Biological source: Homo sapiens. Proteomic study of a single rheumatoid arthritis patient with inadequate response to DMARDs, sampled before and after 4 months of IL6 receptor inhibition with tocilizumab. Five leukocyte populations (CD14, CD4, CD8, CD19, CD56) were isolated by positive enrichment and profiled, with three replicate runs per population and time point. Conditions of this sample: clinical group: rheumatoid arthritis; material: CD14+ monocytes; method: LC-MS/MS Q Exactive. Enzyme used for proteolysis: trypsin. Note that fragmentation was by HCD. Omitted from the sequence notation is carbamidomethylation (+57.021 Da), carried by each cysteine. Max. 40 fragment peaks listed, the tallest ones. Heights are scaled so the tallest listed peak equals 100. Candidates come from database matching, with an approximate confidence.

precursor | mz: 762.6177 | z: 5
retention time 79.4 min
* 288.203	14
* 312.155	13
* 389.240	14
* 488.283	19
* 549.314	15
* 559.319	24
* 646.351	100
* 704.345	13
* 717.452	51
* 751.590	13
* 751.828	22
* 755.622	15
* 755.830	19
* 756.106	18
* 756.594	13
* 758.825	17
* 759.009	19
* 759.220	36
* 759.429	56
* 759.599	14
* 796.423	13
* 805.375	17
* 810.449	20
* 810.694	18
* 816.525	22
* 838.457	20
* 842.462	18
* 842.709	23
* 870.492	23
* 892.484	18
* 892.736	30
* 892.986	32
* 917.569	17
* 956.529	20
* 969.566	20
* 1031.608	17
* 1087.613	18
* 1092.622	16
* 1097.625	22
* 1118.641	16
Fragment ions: 389.240 -> y3 | 717.452 -> y6 | 816.525 -> y7 | 917.569 -> y8 | 1031.608 -> y9 | 1118.641 -> y10 | 842.462 -> b16++ | 312.155 -> b3-NH3 | 796.423 -> b8-H2O | 758.825 -> prec-H2O^5 | 759.009 -> prec-NH3^5
Leading candidate: QISLEGSVKGIQNDLTKLSKYQASTSNTVSKLLEK as its M+1 isotope, probability 0.30; QISLEGSVKGIQN(deam)DLTKLSKYQASTSNTVSKLLEK, probability 0.10; QISLEGSVKGIQ(deam)NDLTKLSKYQASTSNTVSKLLEK, probability 0.05; QISLEGSVKGIQNDLTKLSKYQ(deam)ASTSNTVSKLLEK, probability 0.05